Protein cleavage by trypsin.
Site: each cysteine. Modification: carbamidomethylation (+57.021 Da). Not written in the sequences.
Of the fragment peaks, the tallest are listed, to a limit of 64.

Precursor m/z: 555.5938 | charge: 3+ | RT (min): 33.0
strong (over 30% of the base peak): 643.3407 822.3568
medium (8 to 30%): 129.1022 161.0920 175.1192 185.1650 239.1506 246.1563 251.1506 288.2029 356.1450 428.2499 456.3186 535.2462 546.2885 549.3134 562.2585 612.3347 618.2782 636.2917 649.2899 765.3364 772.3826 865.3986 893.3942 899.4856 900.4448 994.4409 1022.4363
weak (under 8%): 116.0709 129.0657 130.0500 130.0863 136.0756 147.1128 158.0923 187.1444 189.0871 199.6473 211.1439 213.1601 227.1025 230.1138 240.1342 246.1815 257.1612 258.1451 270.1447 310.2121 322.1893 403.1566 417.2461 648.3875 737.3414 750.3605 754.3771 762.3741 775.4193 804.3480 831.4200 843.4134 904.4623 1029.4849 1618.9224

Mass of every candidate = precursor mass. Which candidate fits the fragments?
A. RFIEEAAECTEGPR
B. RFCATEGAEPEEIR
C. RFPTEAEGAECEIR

Final answer: B, RFCATEGAEPEEIR.

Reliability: 99%
Labelled peaks: 129.0657: internal-GA | 158.0923: y1-NH3 | 175.1192: y1 | 227.1025: internal-EP | 288.2029: y2 | 356.1450: internal-EPE | 417.2461: y3 | 535.2462: b4 | 546.2885: y4 | 618.2782: b5-H2O | 636.2917: b5 | 643.3407: y5 | 737.3414: a6 | 754.3771: y6-H2O | 765.3364: b6 | 772.3826: y6 | 804.3480: b7-H2O | 822.3568: b7 | 843.4134: y7 | 865.3986: a8 | 893.3942: b8 | 900.4448: y8 | 994.4409: a9 | 1022.4363: b9 | 1029.4849: y9